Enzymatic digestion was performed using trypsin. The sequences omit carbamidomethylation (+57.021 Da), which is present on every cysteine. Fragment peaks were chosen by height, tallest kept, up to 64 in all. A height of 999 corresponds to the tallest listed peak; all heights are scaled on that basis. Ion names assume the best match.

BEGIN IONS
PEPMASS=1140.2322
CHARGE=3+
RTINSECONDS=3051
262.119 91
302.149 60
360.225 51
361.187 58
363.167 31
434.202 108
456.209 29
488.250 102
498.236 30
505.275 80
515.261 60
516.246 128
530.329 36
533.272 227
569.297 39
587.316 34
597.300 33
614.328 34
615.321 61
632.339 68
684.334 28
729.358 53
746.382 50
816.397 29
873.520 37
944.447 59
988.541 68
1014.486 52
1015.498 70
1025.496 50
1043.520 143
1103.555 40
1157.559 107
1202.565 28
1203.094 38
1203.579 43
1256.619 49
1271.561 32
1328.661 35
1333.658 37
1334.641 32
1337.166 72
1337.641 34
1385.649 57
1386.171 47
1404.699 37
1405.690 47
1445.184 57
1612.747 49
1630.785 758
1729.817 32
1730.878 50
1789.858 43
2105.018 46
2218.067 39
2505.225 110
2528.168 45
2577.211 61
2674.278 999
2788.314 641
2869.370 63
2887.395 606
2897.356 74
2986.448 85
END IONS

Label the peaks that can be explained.
360.225 y4
530.329 y6
873.520 y9
988.541 y10
1103.555 y11
1333.658 y13
1404.699 y14
1630.785 y16
2105.018 y20
2505.225 y24
1337.166 y26^2
434.202 b4
533.272 b5
632.339 b6
746.382 b7
1043.520 b20^2
1445.184 b27^2
1385.649 y27-17^2
2869.370 y28-17
302.149 b3-18
515.261 b5-18
516.246 b5-17
614.328 b6-18
615.321 b6-17
729.358 b7-17
2528.168 b24-18
505.275 a5
262.119 internal-FN
361.187 internal-FNV
363.167 internal-TFN
456.209 internal-PATGE

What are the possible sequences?
1) ATFNVVNPATGEISCKVPEATEDDTNKAVAAAK - very high, 99%

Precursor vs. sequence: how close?
Calculation gives m/z 1140.2313, hence an error of +0.7 ppm.

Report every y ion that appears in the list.
y4, y6, y9, y10, y11, y13, y14, y16, y20, y24 and y26.

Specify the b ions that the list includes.
b4, b5, b6, b7, b20 and b27.

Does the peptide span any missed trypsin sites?
The sequence shows 2: after K16 and K27.